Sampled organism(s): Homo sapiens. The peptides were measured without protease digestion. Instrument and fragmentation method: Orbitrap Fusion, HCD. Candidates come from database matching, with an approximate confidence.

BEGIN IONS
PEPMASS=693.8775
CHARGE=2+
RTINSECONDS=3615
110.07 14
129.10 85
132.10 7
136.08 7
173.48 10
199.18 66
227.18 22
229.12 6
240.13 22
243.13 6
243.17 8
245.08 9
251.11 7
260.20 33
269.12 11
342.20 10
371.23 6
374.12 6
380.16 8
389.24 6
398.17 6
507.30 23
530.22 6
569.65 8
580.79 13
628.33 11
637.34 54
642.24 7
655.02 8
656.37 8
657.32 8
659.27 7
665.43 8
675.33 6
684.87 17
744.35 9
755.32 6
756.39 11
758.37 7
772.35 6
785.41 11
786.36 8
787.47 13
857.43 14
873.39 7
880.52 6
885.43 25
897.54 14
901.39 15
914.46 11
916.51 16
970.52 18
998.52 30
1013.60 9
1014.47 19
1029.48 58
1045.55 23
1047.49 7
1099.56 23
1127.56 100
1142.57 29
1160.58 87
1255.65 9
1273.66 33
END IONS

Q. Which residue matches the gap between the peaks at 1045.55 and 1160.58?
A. The gap comes to 115.03. The residue that fits is aspartate (D), residue mass 115.03.

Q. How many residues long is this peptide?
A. The peptide has 11 residues.

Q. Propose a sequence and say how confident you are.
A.
* ILDEERELEKL	confident

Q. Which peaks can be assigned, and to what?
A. y1 = 132.10, a2 = 199.18, b2 = 227.18, int LD = 229.12, int EL = 243.13, y2-NH3 = 243.17, int DE = 245.08, y2 = 260.20, b3 = 342.20, y3-H2O = 371.23, int DEE = 374.12, y3 = 389.24, int DEER = 530.22, y9²⁺ = 580.79, b10²⁺ = 628.33, y10²⁺ = 637.34, precursor-H2O²⁺ = 684.87, b6 = 756.39, y6 = 787.47, a7 = 857.43, b7 = 885.43, y7 = 916.51, a8 = 970.52, b8 = 998.52, y8 = 1045.55, a9 = 1099.56, b9 = 1127.56, y9-H2O = 1142.57, y9 = 1160.58, b10 = 1255.65, y10 = 1273.66

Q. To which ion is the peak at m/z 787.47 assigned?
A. mz=787.47; ion=y6; description=the last 6 residues (RELEKL), charge 1+